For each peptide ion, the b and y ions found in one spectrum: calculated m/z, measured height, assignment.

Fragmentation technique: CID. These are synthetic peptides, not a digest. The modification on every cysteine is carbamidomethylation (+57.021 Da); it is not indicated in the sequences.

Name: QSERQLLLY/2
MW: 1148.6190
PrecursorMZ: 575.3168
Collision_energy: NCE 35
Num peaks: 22
182.081 67 y_1
216.098 7 b_2
295.165 277 y_2
315.154 1 b_5^2
345.140 3 b_3
371.696 25 b_6^2
403.250 1 y_6^2
408.249 39 y_3
428.238 350 b_7^2
467.771 31 y_7^2
484.780 999 b_8^2
501.242 21 b_4
511.287 7 y_8^2
521.333 11 y_4
629.300 17 b_5
649.392 5 y_5
742.384 92 b_6
805.493 9 y_6
855.468 431 b_7
934.536 10 y_7
968.552 70 b_8
1021.568 1 y_8

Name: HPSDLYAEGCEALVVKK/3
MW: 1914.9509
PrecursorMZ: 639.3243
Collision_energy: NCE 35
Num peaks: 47
219.093 11 b_4^2
235.119 86 b_2
237.176 2 y_4^2
275.208 54 y_2
322.151 17 b_3
329.237 18 y_6^2
357.166 37 b_6^2
374.276 71 y_3
392.685 32 b_7^2
393.758 20 y_7^2
437.178 26 b_4
457.206 30 b_8^2
473.345 112 y_4
473.773 112 y_8^2
502.284 207 y_9^2
550.262 101 b_5
565.732 110 b_10^2
566.805 144 y_10^2
586.429 127 y_5
602.324 206 y_11^2
630.253 999 b_11^2
657.466 151 y_6
665.772 79 b_12^2
683.855 23 y_12^2
713.325 105 b_6
722.314 81 b_13^2
740.397 87 y_13^2
771.848 94 b_14^2
784.362 117 b_7
786.508 136 y_7
821.383 79 b_15^2
841.427 266 y_15^2
885.430 198 b_16^2
889.953 614 y_16^2
913.405 87 b_8
946.539 60 y_8
970.427 42 b_9
1003.560 141 y_9
1130.457 96 b_10
1132.603 109 y_10
1203.640 16 y_11
1259.500 1 b_11
1330.537 9 b_12
1366.703 12 y_12
1443.621 3 b_13
1479.788 2 y_13
1542.689 5 b_14

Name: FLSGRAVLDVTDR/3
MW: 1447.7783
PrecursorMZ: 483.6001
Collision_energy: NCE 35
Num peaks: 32
175.119 16 y_1
196.100 1 y_3^2
261.160 137 b_2
281.161 6 b_5^2
290.146 8 y_2
303.148 33 y_5^2
316.679 8 b_6^2
348.192 37 b_3
359.690 37 y_6^2
366.214 47 b_7^2
391.194 101 y_3
405.213 15 b_4
409.224 35 y_7^2
422.756 63 b_8^2
480.269 1 b_9^2
490.262 51 y_4
529.803 42 b_10^2
551.304 42 y_10^2
561.314 48 b_5
594.820 999 y_11^2
605.289 85 y_5
632.352 27 b_6
637.841 14 b_12^2
651.362 93 y_12^2
718.373 40 y_6
731.420 41 b_7
817.441 2 y_7
844.504 9 b_8
888.479 2 y_8
959.531 4 b_9
1058.599 1 b_10
1301.717 1 y_12

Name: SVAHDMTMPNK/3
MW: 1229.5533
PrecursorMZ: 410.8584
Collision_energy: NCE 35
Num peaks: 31
131.081 1 y_2^2
147.113 6 y_1
179.608 10 y_3^2
187.108 75 b_2
198.106 2 b_4^2
245.128 15 y_4^2
255.619 7 b_5^2
258.145 3 b_3
261.156 19 y_2
295.652 10 y_5^2
321.139 13 b_6^2
358.208 168 y_3
361.172 6 y_6^2
371.663 28 b_7^2
395.204 26 b_4
418.686 1 y_7^2
437.183 23 b_8^2
485.710 6 b_9^2
487.215 17 y_8^2
489.249 43 y_4
510.231 7 b_5
522.734 999 y_9^2
542.731 8 b_10^2
572.268 21 y_10^2
590.297 35 y_5
641.271 10 b_6
721.337 3 y_6
742.319 27 b_7
836.364 9 y_7
873.359 6 b_8
973.423 1 y_8

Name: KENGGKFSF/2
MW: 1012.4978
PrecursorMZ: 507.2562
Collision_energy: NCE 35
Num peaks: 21
166.086 280 y_1
215.108 3 b_4^2
253.118 560 y_2
258.145 112 b_2
293.155 24 y_5^2
307.666 11 b_6^2
372.188 486 b_3
381.201 187 b_7^2
400.187 128 y_3
424.717 952 b_8^2
429.209 80 b_4
443.209 77 y_8^2
486.231 228 b_5
528.282 78 y_4
585.303 110 y_5
614.326 609 b_6
642.325 289 y_6
756.367 905 y_7
761.394 396 b_7
848.426 228 b_8
885.410 999 y_8